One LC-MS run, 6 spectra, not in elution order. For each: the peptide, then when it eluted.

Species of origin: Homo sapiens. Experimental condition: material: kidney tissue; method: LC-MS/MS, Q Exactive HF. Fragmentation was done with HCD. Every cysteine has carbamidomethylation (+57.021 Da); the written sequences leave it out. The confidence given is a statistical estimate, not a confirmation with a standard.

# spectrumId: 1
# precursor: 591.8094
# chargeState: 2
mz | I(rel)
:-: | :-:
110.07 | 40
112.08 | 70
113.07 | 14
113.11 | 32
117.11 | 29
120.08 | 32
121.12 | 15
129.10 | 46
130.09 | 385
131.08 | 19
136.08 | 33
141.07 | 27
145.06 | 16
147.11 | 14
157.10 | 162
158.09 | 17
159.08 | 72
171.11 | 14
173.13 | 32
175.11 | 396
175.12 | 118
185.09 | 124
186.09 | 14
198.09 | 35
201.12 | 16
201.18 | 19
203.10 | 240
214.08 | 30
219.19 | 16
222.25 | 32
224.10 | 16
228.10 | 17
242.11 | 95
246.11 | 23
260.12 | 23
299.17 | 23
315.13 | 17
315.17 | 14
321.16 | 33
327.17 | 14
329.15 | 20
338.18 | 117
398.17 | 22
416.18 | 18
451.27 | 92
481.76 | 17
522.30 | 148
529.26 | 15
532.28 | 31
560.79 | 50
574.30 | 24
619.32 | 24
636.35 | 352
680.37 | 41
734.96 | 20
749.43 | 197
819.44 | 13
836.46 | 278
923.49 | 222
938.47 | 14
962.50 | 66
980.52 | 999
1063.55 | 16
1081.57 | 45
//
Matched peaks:
175.12,y1 +R
338.18,y2 +Y
451.27,y3 +I
522.30,y4 +A
636.35,y5 +N
749.43,y6 +L
836.46,y7 +S
923.49,y8 +S
980.52,y9 +G
1081.57,y10 +T
203.10,b2 +TT
260.12,b3 +G
158.09,y1-NH3
321.16,y2-NH3
619.32,y5-NH3
819.44,y7-NH3
962.50,y9-H2O
481.76,y9-H2O++
1063.55,y10-H2O
532.28,y10-H2O++
185.09,b2-H2O
242.11,b3-H2O
329.15,b4-H2O
416.18,b5-H2O
529.26,b6-H2O
175.11,a2
131.08,internal TG-CO
141.07,internal TG-H2O
145.06,internal GS
159.08,internal TG
173.13,internal SL-CO
186.09,internal NA
201.12,internal SL
228.10,internal TGS-H2O
246.11,internal TGS
299.17,internal LNA
315.17,internal SLN
136.08,imm. Y
Best hit: TTGSSLNAIYR
P(correct): 99%
Recorded at 41.7 min

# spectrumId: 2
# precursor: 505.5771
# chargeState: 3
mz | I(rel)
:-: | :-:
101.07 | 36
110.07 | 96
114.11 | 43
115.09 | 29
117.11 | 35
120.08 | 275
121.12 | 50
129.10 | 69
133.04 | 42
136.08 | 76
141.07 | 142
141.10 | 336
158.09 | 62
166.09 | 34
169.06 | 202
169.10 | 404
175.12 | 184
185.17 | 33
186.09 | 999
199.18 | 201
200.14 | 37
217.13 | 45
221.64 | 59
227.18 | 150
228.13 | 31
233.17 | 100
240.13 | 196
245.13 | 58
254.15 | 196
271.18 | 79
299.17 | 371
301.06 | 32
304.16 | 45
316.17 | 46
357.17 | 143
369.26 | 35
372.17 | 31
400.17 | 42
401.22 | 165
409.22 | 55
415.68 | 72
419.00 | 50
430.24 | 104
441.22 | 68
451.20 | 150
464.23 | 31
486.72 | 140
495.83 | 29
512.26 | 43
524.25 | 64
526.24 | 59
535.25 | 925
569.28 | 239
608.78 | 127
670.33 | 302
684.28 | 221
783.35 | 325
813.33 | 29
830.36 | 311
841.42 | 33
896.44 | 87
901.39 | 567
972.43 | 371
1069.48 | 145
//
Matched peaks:
175.12,y1 +R
304.16,y2 +E
441.22,y3 +H
512.26,y4 +A
569.28,y5 +G
670.33,y6 +T
830.36,y7 +C
415.68,y7++
901.39,y8 +A
451.20,y8++
972.43,y9 +A
486.72,y9++
1069.48,y10 +P
535.25,y10++
608.78,y11++ +F
186.09,b2 +AN
299.17,b3 +L
813.33,y7-NH3
526.24,y10-H2O++
169.06,b2-NH3
158.09,a2
271.18,a3
141.10,internal PA-CO
169.10,internal PA
200.14,internal NL-CO
217.13,internal FP-CO
228.13,internal NL
240.13,internal PAA
245.13,internal FP
316.17,internal FPA
400.17,internal PAAC
110.07,imm. H
120.08,imm. F
133.04,imm. C(cam)
Best hit: ANLFPAACTGAHER
P(correct): 99%
Recorded at 41.4 min

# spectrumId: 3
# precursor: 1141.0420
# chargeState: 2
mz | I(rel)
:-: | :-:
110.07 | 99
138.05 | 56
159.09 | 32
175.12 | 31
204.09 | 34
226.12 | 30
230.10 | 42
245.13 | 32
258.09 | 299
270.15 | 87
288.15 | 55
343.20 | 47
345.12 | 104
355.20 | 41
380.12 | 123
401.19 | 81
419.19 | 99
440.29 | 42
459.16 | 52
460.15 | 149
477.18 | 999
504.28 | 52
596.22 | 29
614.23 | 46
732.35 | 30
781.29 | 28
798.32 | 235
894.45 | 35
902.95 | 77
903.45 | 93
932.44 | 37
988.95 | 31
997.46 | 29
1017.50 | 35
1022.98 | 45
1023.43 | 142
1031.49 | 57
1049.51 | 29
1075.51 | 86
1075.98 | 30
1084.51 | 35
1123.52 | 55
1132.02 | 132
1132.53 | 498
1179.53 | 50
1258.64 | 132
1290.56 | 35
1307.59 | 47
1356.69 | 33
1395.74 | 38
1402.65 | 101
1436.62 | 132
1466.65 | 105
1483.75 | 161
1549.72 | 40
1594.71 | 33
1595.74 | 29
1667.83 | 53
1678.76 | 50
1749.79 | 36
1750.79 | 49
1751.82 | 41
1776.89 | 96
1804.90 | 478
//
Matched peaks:
380.12,y3 +CSN
477.18,y4 +P
614.23,y5 +H
798.32,y7 +PS
1023.43,y9 +PQ
1179.53,y10 +R
1307.59,y11 +Q
1436.62,y12 +E
1549.72,y13 +L
1678.76,y14 +E
1749.79,y15 +A
997.46,y17++ +ML
288.15,b3 +LSS
419.19,b4 +M
732.35,b7 +LAE
1258.64,b11
1483.75,b13 +PQ
1667.83,b15 +PS
1804.90,b16 +H
902.95,b16++
1031.49,b18++ +PC
459.16,y4-H2O
460.15,y4-NH3
596.22,y5-H2O
781.29,y7-NH3
1290.56,y11-NH3
988.95,y17-NH3++
1075.98,y19-NH3++
270.15,b3-H2O
401.19,b4-H2O
894.45,b16-NH3++
1022.98,b18-NH3++
1776.89,a16
1132.02,prec-H2O++
1132.53,prec-NH3++
226.12,internal PQ
230.10,internal PC-CO
245.13,internal ML
258.09,internal PC
345.12,internal PCS
110.07,imm. H
903.45,b16++ M+1
1750.79,y15 M+1
Best hit: LSSMLAELEQRPQPSHPCSN
P(correct): 99%
Recorded at 60.7 min

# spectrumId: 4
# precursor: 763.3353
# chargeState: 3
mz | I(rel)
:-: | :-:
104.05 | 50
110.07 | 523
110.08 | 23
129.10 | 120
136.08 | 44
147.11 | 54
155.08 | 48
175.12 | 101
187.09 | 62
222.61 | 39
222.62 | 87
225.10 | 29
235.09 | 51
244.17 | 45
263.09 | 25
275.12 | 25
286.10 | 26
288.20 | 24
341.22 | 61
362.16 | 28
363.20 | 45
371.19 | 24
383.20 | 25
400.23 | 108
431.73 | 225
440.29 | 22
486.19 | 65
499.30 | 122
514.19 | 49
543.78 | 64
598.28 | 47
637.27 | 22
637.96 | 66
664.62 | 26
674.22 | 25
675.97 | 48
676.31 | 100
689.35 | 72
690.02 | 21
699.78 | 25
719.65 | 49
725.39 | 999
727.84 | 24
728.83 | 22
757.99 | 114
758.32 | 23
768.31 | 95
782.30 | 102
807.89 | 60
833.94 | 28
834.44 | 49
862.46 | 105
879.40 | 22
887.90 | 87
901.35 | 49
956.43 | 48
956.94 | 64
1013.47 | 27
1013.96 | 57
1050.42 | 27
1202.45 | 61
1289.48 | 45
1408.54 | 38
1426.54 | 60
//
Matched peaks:
175.12,y1 +R
400.23,y3 +PQ
499.30,y4 +V
725.39,y6 +PE
363.20,y6++
862.46,y7 +H
431.73,y7++
543.78,y9++ +SH
807.89,y13++
887.90,y14++ +C
956.43,y15++ +H
637.96,y15+++
1013.47,y16++ +N
675.97,y16+++
719.65,y17+++ +M
263.09,b2 +MM
514.19,b4 +NH
674.22,b5 +C
901.35,b7 +NL
1202.45,b9 +WD
1289.48,b10 +S
1426.54,b11 +H
782.30,b12++ +H
383.20,y3-NH3
879.40,y14-NH3++
1408.54,b11-H2O
235.09,a2
486.19,a4
225.10,internal SH
275.12,internal HH
362.16,internal SHH
104.05,imm. M
110.07,imm. H
676.31,y16+++ M+1
956.94,y15++ M+1
1013.96,y16++ M+1
Best hit: MMNHCNLWDSHHPEVPQR
P(correct): 99%
Recorded at 42.6 min

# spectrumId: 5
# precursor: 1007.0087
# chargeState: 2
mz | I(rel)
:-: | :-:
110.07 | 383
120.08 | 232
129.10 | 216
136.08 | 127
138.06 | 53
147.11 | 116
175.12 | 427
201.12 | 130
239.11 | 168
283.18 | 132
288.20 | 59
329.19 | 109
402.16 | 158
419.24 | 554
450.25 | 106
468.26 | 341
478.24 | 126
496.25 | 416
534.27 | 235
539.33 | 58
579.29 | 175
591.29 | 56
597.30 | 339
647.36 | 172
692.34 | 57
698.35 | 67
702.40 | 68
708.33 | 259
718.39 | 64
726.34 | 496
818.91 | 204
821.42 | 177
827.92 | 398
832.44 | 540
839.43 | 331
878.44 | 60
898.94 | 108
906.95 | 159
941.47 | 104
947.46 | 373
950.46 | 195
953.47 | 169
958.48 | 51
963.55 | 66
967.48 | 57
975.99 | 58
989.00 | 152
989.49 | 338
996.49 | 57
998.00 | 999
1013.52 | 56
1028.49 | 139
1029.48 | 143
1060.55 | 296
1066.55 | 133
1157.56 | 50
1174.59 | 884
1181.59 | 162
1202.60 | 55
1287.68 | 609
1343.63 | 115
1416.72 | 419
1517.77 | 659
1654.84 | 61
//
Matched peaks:
175.12,y1 +R
288.20,y2 +I
419.24,y3 +M
534.27,y4 +D
647.36,y5 +I
718.39,y6 +A
832.44,y7 +N
947.46,y8 +D
1060.55,y9 +L
1174.59,y10 +N
1287.68,y11 +I
1416.72,y12 +E
1517.77,y13 +T
1654.84,y14 +H
827.92,y14++
878.44,y15++ +T
906.95,y16++ +G
950.46,y17++ +S
201.12,b2 +IS
496.25,b5 +GTH
597.30,b6 +T
726.34,b7 +E
839.43,b8 +I
953.47,b9 +N
1066.55,b10 +L
1181.59,b11 +D
591.29,b11++
1157.56,y10-NH3
818.91,y14-H2O++
941.47,y17-H2O++
478.24,b5-H2O
579.29,b6-H2O
708.33,b7-H2O
821.42,b8-H2O
468.26,a5
698.35,a7
998.00,prec-H2O++
239.11,internal TH
110.07,imm. H
Best hit: ISGTHTEINLDNAIDMIR
P(correct): 99%
Recorded at 78.8 min

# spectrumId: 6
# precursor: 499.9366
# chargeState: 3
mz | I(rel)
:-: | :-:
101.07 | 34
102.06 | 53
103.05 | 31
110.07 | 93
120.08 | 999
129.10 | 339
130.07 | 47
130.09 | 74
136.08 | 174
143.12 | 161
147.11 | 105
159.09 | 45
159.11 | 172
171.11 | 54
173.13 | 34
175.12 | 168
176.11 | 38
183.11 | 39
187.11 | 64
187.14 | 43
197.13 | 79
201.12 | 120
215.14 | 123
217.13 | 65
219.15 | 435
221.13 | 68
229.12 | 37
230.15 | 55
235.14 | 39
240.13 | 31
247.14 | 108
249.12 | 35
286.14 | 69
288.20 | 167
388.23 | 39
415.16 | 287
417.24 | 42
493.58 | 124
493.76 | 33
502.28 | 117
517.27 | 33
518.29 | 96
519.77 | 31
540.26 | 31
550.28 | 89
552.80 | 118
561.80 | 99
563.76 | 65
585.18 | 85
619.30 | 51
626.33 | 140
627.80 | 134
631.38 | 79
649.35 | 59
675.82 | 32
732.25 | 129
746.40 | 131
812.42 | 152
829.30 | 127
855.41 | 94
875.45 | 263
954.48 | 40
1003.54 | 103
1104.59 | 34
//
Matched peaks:
175.12,y1 +R
288.20,y2 +I
417.24,y3 +E
518.29,y4 +T
631.38,y5 +L
746.40,y6 +D
875.45,y7 +E
1003.54,y8 +K
502.28,y8++
1104.59,y9 +T
552.80,y9++
626.33,y10++ +F
247.14,b2 +FV
493.76,y8-NH3++
219.15,a2
187.14,internal LT-CO
197.13,internal LT-H2O
201.12,internal DL-CO
215.14,internal LT
221.13,internal FT-CO
229.12,internal DL
230.15,internal TK
249.12,internal FT
102.06,imm. E
120.08,imm. F
Best hit: FVFTKEDLTEIR
P(correct): 99%
Recorded at 64.4 min